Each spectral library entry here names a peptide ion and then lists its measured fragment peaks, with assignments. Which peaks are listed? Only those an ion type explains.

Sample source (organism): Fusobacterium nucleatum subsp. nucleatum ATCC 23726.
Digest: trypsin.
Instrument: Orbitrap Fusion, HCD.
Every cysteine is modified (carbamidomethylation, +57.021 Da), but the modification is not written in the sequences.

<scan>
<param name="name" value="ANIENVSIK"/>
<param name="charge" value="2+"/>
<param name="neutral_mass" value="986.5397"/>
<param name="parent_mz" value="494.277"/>
<moz>129.102 130.086 147.113 158.093 169.061 186.087 215.139 260.197 282.145 283.141 301.151 325.151 343.162 347.229 357.177 430.194 446.298 560.341 671.373 689.383 802.467</moz>
<int>41 26 49 16 49 100 8 23 8 20 10 9 11 62 23 8 18 51 18 68 35</int>
<ion>"y1-H2O" "y1-NH3" "y1" "a2" "b2-NH3" "b2" "y4-NH3++" "y2" "b3-NH3" "internal-NVS-H2O" "internal-NVS" "internal-ENV-H2O" "internal-ENV" "y3" "internal-NIE" "internal-ENVS" "y4" "y5" "y6-H2O" "y6" "y7"</ion>
</scan>
How sure: 0.99

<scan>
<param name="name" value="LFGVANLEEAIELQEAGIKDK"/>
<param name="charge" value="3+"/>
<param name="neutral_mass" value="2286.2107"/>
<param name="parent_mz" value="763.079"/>
<moz>157.097 157.134 177.103 185.129 186.088 200.140 205.098 215.139 228.135 233.165 243.134 259.093 261.160 262.141 299.172 304.166 318.182 342.178 357.178 372.225 390.236 443.214 560.342 585.306 631.380 760.423 871.458 888.476 935.995 1001.564 1014.040 1112.598 1130.608 1243.693 1314.731 1443.773 1572.813</moz>
<int>8 12 6 10 12 10 27 10 14 100 17 5 35 14 8 7 37 9 6 5 17 7 21 18 20 19 10 15 6 31 5 7 41 21 26 14 17</int>
<ion>"internal-GV" "internal-AI-CO" "internal-FG-CO" "internal-AI" "internal-AN" "internal-NL-CO" "internal-FG" "internal-LE-CO" "internal-NL" "a2" "internal-LE" "internal-EE" "b2" "y2" "internal-ANL" "internal-FGV" "b3" "internal-GVAN" "internal-NLE" "y3-H2O" "y3" "internal-LEEA" "y5" "b6-NH3" "y6" "y7" "y8-NH3" "y8" "y17++" "y9" "y19++" "y10-H2O" "y10" "y11" "y12" "y13" "y14"</ion>
</scan>
How sure: 0.99

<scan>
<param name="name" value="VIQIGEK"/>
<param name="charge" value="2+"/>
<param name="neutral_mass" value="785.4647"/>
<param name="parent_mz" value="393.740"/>
<moz>86.097 101.071 102.055 129.103 130.087 147.113 159.077 171.113 185.165 187.072 213.160 214.156 242.151 258.146 276.156 282.146 299.172 300.156 315.168 333.178 428.215 428.252 446.262 556.311 557.295 574.322 687.406</moz>
<int>100 7 18 61 37 71 4 6 57 12 7 14 16 11 6 3 4 4 4 39 6 8 25 10 16 5 4</int>
<ion>"imm(L/I)" "imm(Q)" "imm(E)" "y1-H2O" "y1-NH3" "y1" "internal-GE-CO" "internal-IG" "a2" "internal-GE" "b2" "internal-IQ-CO" "internal-IQ" "y2-H2O" "y2" "internal-IGE-H2O" "internal-QIG" "internal-IGE" "y3-H2O" "y3" "internal-QIGE" "y4-H2O" "y4" "y5-H2O" "y5-NH3" "y5" "y6"</ion>
</scan>
How sure: 0.99